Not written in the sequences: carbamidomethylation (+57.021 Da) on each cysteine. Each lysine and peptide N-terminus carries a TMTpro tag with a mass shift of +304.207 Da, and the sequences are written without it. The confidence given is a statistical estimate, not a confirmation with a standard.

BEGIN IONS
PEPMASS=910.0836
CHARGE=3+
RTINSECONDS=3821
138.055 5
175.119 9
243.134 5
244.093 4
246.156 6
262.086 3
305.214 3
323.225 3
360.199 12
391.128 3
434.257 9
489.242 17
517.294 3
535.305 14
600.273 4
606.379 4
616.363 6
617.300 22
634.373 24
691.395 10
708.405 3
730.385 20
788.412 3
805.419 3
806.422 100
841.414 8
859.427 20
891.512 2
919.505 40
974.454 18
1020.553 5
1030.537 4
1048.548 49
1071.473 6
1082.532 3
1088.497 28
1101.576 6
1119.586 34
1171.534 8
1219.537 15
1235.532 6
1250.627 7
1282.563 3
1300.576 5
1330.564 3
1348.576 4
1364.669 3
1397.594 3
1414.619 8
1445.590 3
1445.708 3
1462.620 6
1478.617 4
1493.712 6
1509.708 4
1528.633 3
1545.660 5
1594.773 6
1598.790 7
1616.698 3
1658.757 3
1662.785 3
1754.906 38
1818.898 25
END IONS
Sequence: ETVGDLEAM[Oxidation]NEMNDELQENAR
Confidence in the match: 75%
Competing matches: ETVGDLEAMNEM[Oxidation]NDELQENAR, 25%
Peak identities (first sequence): 806.42 [b5], 1048.55 [b7], 919.51 [b6], 1119.59 [b8], 1088.50 [y9], 634.37 [b3], 617.30 [y5], 859.43 [y7], 730.39 [y6], 974.45 [y8], 489.24 [y4], 1219.54 [y10], 535.31 [b2], 360.20 [y3], 691.40 [b4], 175.12 [y1], 434.26 [b1], 841.41 [y7-H2O], 616.36 [b3-H2O], 1071.47 [y9-NH3], 1462.62 [y12], 246.16 [y2], 1101.58 [b8-H2O], 243.13 [internal-LE], 1020.55 [a7], 1545.66 [y13-CH4SO], 1348.58 [y11], 1030.54 [b7-H2O], 244.09 [internal-NE], 1509.71 [b11], 600.27 [y5-NH3], 606.38 [a3], 517.29 [b2-H2O], 391.13 [internal-M[Oxidation]NE], 788.41 [b5-H2O], 1445.71 [b11-CH4SO], 1616.70 [y14-CH4SO], 262.09 [internal-M[Oxidation]N], 1445.59 [y12-NH3], 305.21 [tag ion], 1330.56 [y11-H2O], 891.51 [a6]

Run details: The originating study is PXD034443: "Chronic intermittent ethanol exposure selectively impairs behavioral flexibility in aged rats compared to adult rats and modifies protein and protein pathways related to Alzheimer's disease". Sample: Rattus norvegicus. The sample: material: hippocampus; time: aged (70 weeks old at start); tmt mix: ethanol gavage and water gavage rats; fraction: 1. The digesting enzyme was trypsin. The mass spectrometer used for acquisition was Q Exactive HF.